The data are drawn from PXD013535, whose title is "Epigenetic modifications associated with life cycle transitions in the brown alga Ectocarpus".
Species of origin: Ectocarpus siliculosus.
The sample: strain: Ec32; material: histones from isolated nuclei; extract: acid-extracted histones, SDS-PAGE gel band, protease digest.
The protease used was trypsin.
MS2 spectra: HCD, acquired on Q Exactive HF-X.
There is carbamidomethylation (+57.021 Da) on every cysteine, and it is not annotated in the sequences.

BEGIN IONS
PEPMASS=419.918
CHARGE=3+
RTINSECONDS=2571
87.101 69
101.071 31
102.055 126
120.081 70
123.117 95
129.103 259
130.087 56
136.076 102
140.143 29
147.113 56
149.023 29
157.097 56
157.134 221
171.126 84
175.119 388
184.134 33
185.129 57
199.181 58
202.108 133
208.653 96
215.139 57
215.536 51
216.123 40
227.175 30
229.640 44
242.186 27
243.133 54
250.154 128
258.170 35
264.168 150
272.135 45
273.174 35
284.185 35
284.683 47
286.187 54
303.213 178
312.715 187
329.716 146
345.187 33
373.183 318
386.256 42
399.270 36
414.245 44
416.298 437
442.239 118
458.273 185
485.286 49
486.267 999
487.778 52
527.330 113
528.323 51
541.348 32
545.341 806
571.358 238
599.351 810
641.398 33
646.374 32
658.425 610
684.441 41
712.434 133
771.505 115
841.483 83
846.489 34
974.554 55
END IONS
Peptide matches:
  AIVGASLEEIKK	strong, 90%
PTMs: none; Share of listed intensity explained: 11%; Backbone bonds with an ion: 5 of 11; Species: Ectocarpus siliculosus; Measured neutral mass: 1256.732 Da; Stretches of unproven order: A1-I2, G4-A5, S6-L7, E8-K11
Identified fragments: 129.103 y1-18, 157.134 a2, 102.055 immonium E, 185.129 b2, 130.087 y1-17, 147.113 y1, 974.554 y9, 487.778 y9(2+), 414.245 precursor-17(3+), 846.489 y7, 646.374 y5
Likely interfering peptide: RDTLLLELKR (3+, m/z 419.59): 175.119 y1, 272.135 b2, 303.213 y2, 373.183 b3, 416.298 y3, 486.267 b4, 545.341 y4, 599.351 b5, 658.425 y5, 712.434 b6, 771.505 y6